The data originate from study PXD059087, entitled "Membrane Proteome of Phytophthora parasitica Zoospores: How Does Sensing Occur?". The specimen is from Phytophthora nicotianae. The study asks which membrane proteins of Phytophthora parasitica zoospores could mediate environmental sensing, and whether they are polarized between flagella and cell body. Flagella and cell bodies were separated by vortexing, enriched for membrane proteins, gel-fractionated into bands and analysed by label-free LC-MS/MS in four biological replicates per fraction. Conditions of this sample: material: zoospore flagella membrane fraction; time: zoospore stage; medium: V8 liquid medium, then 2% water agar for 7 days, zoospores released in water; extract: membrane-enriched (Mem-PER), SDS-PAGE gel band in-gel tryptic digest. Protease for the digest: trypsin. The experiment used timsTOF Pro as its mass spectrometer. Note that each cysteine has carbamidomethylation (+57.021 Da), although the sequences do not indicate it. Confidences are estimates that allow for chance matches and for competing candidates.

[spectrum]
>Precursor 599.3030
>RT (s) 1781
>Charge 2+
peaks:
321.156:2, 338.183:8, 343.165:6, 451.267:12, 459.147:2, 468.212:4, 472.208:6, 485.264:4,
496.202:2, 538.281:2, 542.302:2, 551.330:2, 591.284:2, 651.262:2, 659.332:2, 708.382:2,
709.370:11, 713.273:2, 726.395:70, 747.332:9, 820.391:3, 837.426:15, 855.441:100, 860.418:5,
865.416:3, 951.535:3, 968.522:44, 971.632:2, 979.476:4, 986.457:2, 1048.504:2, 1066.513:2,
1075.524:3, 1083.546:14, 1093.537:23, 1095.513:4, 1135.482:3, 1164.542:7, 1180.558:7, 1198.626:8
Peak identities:
ion	m/z
y2-NH3	321.156
y2	338.183
b3	343.165
y3	451.267
b4	472.208
y5-NH3	709.370
y5	726.395
b6	747.332
y6-H2O	837.426
y6	855.441
b7	860.418
y7	968.522
y8-NH3	1066.513
y8	1083.546
Peptide matches:
1. NDLEQFIYR (almost certain, 99%)
Mass error: +7.4 ppm
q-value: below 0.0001